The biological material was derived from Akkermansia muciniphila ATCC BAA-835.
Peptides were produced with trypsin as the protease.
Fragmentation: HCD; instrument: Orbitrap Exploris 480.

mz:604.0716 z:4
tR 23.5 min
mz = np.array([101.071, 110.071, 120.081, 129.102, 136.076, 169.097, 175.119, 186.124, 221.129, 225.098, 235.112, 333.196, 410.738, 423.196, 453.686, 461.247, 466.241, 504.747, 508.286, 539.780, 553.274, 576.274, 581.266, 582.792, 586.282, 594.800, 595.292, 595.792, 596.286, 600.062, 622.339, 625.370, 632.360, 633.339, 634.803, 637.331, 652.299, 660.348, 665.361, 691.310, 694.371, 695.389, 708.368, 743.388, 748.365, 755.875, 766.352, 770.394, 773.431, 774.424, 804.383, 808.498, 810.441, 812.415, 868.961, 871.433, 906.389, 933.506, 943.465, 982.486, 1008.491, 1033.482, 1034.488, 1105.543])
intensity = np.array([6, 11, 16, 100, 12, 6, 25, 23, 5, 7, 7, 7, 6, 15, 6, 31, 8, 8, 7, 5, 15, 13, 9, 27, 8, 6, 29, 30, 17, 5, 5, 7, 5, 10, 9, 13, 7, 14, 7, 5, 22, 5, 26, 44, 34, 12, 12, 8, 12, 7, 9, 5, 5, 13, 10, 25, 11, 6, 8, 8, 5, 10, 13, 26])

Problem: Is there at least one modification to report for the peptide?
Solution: No reportable modification.

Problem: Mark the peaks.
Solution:
110.071 imm(H)
120.081 imm(F)
136.076 imm(Y)
169.097 b2-NH3
175.119 y1
186.124 b2
333.196 b3
466.241 y11+++
504.747 y8++
508.286 y4
553.274 y9++
622.339 y15+++
634.803 y10++
637.331 y5
665.361 y16+++
694.371 y17+++
708.368 y6
743.388 y18+++
755.875 y12++
812.415 y13++
868.961 y14++
871.433 y7
1008.491 y8
1105.543 y9

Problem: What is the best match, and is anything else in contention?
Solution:
- GKFSEKLLNKYPHYAEAYVR	99%

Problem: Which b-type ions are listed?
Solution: b2 and b3.